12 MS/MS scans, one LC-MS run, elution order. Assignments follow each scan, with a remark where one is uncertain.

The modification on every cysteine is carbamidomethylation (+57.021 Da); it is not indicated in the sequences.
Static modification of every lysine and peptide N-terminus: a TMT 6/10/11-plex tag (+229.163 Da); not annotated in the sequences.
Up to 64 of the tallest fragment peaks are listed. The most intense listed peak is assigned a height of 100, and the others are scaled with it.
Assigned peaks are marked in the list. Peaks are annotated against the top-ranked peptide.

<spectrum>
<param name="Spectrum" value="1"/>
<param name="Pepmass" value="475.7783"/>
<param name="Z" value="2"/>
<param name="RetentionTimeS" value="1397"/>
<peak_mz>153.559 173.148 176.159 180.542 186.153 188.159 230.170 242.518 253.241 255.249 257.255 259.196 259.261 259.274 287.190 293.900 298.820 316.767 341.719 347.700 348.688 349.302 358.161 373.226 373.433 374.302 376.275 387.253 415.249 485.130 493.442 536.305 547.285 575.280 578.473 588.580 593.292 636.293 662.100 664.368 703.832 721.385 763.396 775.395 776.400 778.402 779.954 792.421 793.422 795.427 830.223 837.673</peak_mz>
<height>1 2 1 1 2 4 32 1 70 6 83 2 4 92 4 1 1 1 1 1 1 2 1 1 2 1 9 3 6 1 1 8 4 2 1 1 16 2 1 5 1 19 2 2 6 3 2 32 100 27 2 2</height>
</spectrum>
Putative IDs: unknown

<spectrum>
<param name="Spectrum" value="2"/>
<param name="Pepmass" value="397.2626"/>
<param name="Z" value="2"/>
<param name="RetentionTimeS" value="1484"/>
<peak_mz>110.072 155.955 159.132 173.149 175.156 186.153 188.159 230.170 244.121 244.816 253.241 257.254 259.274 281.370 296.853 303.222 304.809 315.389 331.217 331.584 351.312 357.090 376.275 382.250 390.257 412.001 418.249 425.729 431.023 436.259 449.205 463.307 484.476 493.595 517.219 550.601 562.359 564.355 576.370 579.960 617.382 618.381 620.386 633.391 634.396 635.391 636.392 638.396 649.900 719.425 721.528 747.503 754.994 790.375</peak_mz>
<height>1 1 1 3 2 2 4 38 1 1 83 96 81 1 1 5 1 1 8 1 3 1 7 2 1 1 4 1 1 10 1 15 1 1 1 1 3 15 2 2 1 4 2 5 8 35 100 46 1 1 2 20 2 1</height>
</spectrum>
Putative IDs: none found

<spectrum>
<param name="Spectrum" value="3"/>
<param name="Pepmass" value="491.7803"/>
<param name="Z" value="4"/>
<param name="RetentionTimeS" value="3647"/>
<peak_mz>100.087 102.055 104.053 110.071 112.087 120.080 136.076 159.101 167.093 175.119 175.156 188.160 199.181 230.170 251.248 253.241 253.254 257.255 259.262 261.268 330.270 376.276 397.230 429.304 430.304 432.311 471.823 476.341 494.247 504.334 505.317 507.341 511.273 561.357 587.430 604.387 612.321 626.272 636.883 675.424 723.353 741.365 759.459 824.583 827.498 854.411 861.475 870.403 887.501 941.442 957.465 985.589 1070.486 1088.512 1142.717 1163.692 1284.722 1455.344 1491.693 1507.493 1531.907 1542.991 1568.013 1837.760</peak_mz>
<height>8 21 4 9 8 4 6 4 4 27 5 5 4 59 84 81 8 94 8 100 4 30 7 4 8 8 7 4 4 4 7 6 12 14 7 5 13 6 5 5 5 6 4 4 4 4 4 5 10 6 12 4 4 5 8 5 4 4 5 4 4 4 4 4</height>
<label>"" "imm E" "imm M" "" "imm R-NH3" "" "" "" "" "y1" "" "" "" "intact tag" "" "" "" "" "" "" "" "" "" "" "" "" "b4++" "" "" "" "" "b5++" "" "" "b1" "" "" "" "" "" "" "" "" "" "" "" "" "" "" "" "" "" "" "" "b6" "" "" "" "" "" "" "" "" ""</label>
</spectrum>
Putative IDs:
1. KLLEAEETNM[+15.9949]RR, weak, 55%

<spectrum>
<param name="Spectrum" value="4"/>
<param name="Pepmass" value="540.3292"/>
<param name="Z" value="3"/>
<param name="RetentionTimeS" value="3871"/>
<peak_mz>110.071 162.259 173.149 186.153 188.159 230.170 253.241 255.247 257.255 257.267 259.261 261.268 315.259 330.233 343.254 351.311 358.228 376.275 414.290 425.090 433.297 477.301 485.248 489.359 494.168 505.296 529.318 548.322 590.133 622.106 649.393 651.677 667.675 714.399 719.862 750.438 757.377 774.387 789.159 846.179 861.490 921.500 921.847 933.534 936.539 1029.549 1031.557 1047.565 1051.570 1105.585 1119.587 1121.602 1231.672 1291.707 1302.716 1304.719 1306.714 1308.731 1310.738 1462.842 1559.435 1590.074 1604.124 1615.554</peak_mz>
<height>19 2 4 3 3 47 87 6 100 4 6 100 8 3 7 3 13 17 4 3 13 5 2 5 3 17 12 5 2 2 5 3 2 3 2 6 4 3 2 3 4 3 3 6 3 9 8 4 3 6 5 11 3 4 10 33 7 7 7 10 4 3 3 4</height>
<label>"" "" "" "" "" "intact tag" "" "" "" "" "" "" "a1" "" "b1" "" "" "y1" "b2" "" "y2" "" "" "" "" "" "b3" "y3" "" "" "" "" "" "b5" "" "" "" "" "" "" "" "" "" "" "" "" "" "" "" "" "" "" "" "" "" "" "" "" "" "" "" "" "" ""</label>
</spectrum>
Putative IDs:
1. IADANKDGK, strong, 90%

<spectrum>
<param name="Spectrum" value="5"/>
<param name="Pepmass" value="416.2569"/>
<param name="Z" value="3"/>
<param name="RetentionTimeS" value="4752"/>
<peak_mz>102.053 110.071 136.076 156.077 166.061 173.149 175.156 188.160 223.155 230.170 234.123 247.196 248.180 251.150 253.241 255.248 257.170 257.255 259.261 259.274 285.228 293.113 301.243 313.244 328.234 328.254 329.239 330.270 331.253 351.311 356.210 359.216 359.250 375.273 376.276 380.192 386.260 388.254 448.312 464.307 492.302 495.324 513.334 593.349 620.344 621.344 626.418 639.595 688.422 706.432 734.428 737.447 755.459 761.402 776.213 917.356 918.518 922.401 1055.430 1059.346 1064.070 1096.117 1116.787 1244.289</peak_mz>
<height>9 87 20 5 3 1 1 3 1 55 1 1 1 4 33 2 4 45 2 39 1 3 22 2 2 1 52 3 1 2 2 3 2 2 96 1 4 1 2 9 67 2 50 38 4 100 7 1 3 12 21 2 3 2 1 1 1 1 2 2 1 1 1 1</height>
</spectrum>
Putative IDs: no reliable match

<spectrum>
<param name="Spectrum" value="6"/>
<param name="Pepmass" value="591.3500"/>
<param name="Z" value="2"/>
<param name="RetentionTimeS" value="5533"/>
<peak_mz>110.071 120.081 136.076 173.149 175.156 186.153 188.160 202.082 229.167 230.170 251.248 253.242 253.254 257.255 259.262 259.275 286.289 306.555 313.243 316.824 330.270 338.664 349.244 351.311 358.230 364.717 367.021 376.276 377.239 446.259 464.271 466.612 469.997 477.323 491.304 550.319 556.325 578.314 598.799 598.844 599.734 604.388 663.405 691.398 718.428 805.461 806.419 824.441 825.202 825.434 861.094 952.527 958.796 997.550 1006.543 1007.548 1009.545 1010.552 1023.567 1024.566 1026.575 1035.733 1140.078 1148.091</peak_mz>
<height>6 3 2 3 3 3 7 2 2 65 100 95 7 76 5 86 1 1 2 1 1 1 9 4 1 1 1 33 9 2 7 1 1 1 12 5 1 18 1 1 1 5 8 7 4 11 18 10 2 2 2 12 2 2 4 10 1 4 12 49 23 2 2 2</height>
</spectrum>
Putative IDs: none found

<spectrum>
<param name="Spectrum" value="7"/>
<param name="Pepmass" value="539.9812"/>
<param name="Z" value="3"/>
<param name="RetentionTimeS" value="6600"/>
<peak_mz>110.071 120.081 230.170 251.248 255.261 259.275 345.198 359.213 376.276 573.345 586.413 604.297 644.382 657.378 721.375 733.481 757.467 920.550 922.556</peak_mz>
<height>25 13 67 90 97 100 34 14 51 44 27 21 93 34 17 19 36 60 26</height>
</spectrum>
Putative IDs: no confident match

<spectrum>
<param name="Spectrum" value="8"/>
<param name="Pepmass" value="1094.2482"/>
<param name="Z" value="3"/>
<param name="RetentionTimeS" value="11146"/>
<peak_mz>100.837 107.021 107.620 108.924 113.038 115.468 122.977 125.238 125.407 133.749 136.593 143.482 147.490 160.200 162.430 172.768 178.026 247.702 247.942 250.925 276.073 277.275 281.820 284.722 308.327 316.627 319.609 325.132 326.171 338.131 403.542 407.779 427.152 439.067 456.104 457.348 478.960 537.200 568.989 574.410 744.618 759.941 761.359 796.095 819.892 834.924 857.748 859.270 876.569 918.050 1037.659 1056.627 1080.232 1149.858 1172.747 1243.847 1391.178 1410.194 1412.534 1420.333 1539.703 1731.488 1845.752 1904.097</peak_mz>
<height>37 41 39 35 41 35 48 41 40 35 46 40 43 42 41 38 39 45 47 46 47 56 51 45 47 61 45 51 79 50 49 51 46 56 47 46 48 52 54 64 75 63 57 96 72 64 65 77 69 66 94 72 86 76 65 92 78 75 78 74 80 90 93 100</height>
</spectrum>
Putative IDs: unknown

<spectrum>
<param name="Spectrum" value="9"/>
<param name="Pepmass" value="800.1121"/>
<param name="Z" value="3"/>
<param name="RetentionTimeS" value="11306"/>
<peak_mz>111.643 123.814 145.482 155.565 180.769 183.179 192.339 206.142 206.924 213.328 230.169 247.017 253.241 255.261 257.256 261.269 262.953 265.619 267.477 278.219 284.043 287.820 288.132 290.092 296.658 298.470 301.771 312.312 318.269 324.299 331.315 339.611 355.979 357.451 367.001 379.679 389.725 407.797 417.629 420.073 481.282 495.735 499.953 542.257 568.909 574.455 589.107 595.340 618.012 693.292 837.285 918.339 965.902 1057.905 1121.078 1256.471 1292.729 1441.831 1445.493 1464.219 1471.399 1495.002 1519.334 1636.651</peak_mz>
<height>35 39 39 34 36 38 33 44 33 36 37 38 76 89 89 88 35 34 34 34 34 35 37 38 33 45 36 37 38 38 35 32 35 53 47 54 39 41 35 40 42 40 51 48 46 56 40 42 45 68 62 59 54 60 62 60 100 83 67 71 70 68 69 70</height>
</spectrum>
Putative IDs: none found

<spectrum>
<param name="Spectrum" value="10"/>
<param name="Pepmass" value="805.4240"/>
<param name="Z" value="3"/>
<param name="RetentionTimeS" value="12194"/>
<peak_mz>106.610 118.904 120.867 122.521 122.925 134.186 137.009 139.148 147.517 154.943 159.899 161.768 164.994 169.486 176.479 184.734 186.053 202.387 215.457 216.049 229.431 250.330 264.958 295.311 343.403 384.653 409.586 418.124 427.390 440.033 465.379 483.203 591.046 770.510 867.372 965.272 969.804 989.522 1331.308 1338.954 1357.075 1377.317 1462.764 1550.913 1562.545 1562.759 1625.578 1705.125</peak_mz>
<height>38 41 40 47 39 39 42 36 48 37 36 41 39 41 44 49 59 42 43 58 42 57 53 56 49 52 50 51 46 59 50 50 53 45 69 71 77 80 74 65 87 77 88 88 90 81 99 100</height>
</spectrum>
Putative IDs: no confident match

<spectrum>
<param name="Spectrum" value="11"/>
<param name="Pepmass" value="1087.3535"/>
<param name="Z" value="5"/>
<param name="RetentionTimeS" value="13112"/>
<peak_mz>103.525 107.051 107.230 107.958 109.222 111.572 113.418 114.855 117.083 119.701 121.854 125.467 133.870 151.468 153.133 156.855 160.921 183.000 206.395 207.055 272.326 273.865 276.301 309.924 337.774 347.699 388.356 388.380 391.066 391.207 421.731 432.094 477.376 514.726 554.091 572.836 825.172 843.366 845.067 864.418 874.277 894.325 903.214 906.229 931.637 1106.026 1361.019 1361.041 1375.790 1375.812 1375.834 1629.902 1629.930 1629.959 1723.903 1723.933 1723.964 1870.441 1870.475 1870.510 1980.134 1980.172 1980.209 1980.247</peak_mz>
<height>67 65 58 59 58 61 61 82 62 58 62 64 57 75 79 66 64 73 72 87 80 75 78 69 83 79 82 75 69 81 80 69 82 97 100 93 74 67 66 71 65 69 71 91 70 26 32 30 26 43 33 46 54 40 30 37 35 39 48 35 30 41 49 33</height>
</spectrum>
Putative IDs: not identified

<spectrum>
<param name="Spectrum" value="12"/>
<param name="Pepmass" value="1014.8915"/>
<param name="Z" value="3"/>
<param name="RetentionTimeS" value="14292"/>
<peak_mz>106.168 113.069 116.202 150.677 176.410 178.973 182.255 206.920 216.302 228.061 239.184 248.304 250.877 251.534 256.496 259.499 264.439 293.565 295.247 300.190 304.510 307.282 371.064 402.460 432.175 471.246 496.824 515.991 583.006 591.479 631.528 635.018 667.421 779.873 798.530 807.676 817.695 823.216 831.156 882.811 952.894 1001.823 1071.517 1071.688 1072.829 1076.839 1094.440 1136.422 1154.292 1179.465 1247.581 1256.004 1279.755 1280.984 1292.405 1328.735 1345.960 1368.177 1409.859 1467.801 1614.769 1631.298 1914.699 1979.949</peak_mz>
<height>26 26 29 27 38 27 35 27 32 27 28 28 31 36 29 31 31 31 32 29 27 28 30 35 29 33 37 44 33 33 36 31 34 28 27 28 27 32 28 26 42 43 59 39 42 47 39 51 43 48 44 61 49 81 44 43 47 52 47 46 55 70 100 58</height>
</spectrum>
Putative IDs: no confident match

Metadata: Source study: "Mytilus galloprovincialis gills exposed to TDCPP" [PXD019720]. Origin (species): Mytilus galloprovincialis. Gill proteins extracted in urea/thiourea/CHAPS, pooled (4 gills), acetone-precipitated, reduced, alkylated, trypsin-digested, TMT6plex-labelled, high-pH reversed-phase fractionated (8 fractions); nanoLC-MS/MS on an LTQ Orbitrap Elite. Sample details: run type: fraction series; material: gills; mixed conditions: control, solvent control (acetone) and TDCPP 10 µg/L at 7 and 28 days; extract: high pH reversed-phase peptide fraction; fraction: fraction 5. Proteins were subjected to digestion with trypsin. The data come from LTQ Orbitrap Elite.